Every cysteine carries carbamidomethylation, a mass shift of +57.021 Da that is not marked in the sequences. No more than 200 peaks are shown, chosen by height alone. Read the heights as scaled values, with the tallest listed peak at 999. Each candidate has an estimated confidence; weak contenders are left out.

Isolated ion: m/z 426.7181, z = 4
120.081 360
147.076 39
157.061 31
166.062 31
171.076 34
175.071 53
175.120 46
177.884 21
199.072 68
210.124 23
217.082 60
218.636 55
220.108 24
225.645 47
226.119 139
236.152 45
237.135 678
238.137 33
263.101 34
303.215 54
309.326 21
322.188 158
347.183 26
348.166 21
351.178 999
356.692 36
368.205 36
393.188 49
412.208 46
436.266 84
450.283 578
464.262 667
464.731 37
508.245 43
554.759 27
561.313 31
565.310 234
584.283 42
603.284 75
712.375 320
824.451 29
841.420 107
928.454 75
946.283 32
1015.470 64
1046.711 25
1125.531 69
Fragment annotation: y2 303.215, y3 450.283, y3++ 225.645, y4 565.310, y5 712.375, y5++ 356.692, y6 841.420, y7 928.454, y7++ 464.731, y8++ 508.245, b2 237.135, b3 351.178, b4 464.262, b5 561.313, y6-H2O++ 412.208, y9-H2O 1125.531, a4 436.266, internal-SS-CO 147.076, internal-SS-H2O 157.061, internal-SS 175.071, internal-SE-H2O 199.072, internal-SE 217.082, internal-PQ 226.119, internal-FD 263.101, F immonium 120.081, b2 13C 238.137
Peptide matches:
  VHNIPQSSEFDFRK (prob. 99%)
Mods: none
Calculated monoisotopic mass: 1702.8427 Da
Cleavages seen: 11 of 13
Precursor neutral mass: 1702.843 Da

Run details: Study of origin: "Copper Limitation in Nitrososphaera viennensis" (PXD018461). Species: Nitrososphaera viennensis EN76. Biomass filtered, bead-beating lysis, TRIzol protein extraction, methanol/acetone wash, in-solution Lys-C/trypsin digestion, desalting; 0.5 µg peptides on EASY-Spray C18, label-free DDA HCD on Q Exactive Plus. Sample conditions: strain: EN76; material: cells; treatment: copper limitation (TETA chelator); time: 13 days; extract: TRIzol protein extract. The digesting enzyme was trypsin. MS/MS acquired on Q Exactive Plus. Fragments with a clear isotope pattern were recalculated as singly charged ions.